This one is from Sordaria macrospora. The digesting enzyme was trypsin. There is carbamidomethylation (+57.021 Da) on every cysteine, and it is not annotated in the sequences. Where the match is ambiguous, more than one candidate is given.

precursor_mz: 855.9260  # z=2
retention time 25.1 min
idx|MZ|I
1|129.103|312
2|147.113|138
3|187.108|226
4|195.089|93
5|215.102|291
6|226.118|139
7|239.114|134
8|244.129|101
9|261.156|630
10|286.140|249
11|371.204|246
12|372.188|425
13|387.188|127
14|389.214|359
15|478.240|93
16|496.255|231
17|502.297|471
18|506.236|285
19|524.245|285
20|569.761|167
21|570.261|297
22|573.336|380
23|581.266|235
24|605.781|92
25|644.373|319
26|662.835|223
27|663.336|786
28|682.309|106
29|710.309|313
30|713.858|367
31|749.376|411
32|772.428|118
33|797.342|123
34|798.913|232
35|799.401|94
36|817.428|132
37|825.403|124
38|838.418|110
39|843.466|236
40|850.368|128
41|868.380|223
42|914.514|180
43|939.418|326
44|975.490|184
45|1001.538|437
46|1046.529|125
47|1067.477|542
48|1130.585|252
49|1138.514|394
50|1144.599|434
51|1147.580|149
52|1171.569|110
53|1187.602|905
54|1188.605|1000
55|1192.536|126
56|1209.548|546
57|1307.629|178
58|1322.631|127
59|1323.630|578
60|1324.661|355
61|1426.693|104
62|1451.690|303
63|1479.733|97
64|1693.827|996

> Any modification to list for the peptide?
Modifications to report: none.

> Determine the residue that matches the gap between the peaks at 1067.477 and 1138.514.
The residue matching the gap of 71.037 is alanine (A), residue mass 71.037.

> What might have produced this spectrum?
  DVATHGESAAQAALQNK (0.99)

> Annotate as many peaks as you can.
y1 (147.113), y2 (261.156), y3 (389.214), y4 (502.297), y5 (573.336), y6 (644.373), y7 (772.428), y8 (843.466), y9 (914.514), y10 (1001.538), y11 (1130.585), y12 (1187.602), y13 (1324.661), y13++ (662.835), b2 (215.102), b3 (286.140), b4 (387.188), b5 (524.245), b6 (581.266), b7 (710.309), b8 (797.342), b9 (868.380), b10 (939.418), b11 (1067.477), b12 (1138.514), b12++ (569.761), b13 (1209.548), b14 (1322.631), y1-H2O (129.103), y2-NH3 (244.129), y3-H2O (371.204), y3-NH3 (372.188), y13-NH3 (1307.629), y15-NH3 (1479.733), b5-H2O (506.236), b9-H2O (850.368), a2 (187.108), a5 (496.255), internal HG (195.089), internal TH (239.114), y12 13C (1188.605)
Probably mixed in: TSTSSTTASAAAAAAM(+15.99)APK (2+, m/z 856.41): y9 (817.428), y11 (975.490), y12 (1046.529), y13 (1147.580)